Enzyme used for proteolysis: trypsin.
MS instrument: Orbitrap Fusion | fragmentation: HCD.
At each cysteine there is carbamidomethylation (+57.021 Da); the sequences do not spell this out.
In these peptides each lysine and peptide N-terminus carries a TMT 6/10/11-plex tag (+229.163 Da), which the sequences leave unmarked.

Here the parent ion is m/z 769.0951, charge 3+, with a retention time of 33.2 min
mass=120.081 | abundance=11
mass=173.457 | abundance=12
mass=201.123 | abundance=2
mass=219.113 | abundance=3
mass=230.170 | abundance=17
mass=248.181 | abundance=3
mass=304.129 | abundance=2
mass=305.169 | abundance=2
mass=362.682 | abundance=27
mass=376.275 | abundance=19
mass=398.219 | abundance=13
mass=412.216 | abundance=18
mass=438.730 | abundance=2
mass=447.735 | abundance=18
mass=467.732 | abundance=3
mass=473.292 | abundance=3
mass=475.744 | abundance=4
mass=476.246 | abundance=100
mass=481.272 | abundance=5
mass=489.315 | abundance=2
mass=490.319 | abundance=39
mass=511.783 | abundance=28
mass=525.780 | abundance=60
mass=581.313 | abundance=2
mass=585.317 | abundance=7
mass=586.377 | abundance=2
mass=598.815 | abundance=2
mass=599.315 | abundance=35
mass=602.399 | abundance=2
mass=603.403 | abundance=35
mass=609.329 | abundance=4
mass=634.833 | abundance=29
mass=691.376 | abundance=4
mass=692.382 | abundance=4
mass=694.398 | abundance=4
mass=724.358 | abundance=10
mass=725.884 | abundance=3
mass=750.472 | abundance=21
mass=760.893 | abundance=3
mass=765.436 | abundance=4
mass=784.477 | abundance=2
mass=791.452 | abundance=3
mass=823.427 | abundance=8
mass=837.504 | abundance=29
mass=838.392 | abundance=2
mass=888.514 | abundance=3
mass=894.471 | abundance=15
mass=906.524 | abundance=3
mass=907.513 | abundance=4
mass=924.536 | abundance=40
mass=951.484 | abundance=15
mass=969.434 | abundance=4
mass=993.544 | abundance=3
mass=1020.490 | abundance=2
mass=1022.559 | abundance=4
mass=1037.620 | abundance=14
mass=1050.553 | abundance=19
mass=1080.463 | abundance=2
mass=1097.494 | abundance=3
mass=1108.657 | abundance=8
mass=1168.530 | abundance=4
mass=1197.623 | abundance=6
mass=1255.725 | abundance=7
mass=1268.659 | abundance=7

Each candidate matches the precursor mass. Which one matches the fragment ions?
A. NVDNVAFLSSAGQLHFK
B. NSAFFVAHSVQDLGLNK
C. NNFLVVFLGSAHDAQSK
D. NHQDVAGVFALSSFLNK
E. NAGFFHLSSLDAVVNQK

Candidate D, NHQDVAGVFALSSFLNK. b and y ions matched: 1 for A, 4 for B, 1 for C, 27 for D and 1 for E.

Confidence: 0.99
Annotated peaks: 376.275 y1, 490.319 y2, 603.403 y3, 750.472 y4, 837.504 y5, 924.536 y6, 1037.620 y7, 1108.657 y8, 1255.725 y9, 481.272 b2, 609.329 b3, 305.169 b3++, 724.358 b4, 362.682 b4++, 823.427 b5, 412.216 b5++, 894.471 b6, 447.735 b6++, 951.484 b7, 476.246 b7++, 1050.553 b8, 525.780 b8++, 1197.623 b9, 599.315 b9++, 1268.659 b10, 634.833 b10++, 691.376 b11++, 473.292 y2-NH3, 586.377 y3-NH3, 906.524 y6-H2O, 907.513 y6-NH3, 438.730 b6-H2O++, 467.732 b7-NH3++, 725.884 b12-H2O++, 1022.559 a8, 201.123 internal-LS, 219.113 internal-FA, 120.081 imm. F, 230.170 intact tag